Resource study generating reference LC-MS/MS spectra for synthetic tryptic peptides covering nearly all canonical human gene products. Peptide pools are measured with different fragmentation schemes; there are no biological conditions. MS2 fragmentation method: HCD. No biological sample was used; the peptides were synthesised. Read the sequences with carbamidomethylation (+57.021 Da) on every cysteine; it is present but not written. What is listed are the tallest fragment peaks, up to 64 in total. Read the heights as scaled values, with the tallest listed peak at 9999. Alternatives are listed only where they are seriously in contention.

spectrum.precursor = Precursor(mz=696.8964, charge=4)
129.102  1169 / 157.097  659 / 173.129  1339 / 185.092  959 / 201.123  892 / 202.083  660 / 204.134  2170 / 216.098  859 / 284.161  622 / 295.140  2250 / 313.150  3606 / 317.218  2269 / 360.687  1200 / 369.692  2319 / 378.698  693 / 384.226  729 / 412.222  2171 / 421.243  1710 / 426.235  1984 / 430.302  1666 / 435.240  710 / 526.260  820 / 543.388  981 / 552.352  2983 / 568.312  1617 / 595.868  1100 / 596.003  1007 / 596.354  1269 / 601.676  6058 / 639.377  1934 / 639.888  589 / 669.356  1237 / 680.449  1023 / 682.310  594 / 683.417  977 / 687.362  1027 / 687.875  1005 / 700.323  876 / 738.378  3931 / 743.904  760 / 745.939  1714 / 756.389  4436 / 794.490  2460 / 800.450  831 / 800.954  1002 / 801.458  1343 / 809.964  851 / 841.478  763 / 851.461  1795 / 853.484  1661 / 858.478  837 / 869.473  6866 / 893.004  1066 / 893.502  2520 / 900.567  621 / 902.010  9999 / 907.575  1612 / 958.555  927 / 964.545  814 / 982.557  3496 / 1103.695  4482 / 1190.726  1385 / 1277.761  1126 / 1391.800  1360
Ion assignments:
204.13 → y2 +GK
317.22 → y3 +L
430.30 → y4 +L
543.39 → y5 +L
680.45 → y6 +H
794.49 → y7 +N
907.58 → y8 +I
1103.70 → y10 +PV
552.35 → y10++
1190.73 → y11 +S
595.87 → y11++
1277.76 → y12 +S
639.38 → y12++
1391.80 → y13 +N
745.94 → y14++ +V
809.96 → y15++ +Q
853.48 → y16++ +S
902.01 → y17++ +P
601.68 → y17+++
958.56 → y18++ +L
568.31 → b6
669.36 → b7 +T
756.39 → b8 +S
378.70 → b8++
869.47 → b9 +I
435.24 → b9++
982.56 → b10 +L
129.10 → y1-H2O
801.46 → y15-NH3++
893.00 → y17-H2O++
893.50 → y17-NH3++
738.38 → b8-H2O
369.69 → b8-H2O++
851.46 → b9-H2O
426.24 → b9-H2O++
964.55 → b10-H2O
841.48 → a9
157.10 → internal PS-CO
173.13 → internal VT-CO
185.09 → internal PS
201.12 → internal VT
202.08 → internal NS
216.10 → internal SQ
284.16 → internal SPV
295.14 → internal PSQ-H2O
313.15 → internal PSQ
412.22 → internal PSQV
526.26 → internal PSQVN
Sequence: ADKGPVTSILPSQVNSSPVINHLLLGK (confidence 0.99)
Elemental formula: C124H210N34O38
Matched intensity: 87%
Measured neutral mass: 2783.556 Da
Residues whose order the peaks leave open: A1-V6, P18-V19, G26-K27